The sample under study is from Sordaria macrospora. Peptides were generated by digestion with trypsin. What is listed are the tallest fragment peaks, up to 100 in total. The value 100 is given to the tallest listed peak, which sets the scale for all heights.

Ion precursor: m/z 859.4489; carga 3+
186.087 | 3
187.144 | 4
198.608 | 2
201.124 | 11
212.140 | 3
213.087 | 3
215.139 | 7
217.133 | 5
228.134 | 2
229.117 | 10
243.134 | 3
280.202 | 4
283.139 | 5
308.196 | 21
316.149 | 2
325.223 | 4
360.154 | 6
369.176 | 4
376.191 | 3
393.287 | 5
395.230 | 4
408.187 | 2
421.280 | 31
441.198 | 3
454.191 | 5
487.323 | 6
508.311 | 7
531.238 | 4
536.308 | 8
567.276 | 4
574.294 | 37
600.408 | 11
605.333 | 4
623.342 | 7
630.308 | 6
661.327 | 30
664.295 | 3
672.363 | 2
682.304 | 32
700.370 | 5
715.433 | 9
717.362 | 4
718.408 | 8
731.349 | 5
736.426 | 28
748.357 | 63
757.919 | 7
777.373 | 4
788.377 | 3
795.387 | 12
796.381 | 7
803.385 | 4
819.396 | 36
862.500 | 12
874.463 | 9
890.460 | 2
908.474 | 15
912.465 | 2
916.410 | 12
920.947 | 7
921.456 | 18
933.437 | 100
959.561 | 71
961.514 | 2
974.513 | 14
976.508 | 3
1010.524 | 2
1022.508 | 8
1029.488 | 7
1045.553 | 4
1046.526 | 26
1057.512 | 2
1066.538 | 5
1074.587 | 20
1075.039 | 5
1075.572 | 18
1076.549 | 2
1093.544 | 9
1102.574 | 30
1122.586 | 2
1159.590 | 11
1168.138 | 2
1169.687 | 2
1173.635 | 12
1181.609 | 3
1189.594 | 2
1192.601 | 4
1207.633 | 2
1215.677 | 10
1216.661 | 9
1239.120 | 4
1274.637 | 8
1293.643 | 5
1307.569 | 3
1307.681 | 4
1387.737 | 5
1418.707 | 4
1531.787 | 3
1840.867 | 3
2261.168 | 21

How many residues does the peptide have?
25 residues.

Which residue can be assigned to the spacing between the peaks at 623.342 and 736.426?
A residue mass of 113.084, that of leucine or isoleucine (L/I), matches the observed gap of 113.084.

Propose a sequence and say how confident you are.
DLSPPIIPSGPDLDLINASSPTSNR
Assignment confidence: 99%

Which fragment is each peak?
933.437 y9
748.357 y7
574.294 y5
819.396 y8
421.280 int PPII
661.327 y6
736.426 b7
1046.526 y10
308.196 int PPI
2261.168 y22
1074.587 b11
916.410 y9-17
1159.590 y11
201.124 a2
229.117 b2
718.408 b7-18
1274.637 y12
623.342 b6
508.311 int PIIPS
920.947 y18^2
1029.488 y10-17
360.154 int NASS
454.191 int PSGPD
1387.737 y13
605.333 b6-18
395.230 int LSPP
567.276 int PSGPDL
213.087 int PD
441.198 int PDLD
186.087 int NA
376.191 y3
1840.867 y18
228.134 int IN
316.149 b3
1122.586 y22-17^2
1189.594 b12

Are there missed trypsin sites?
No missed sites.

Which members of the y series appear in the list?
y3, y5, y6, y7, y8, y9, y10, y11, y12, y13, y18 and y22.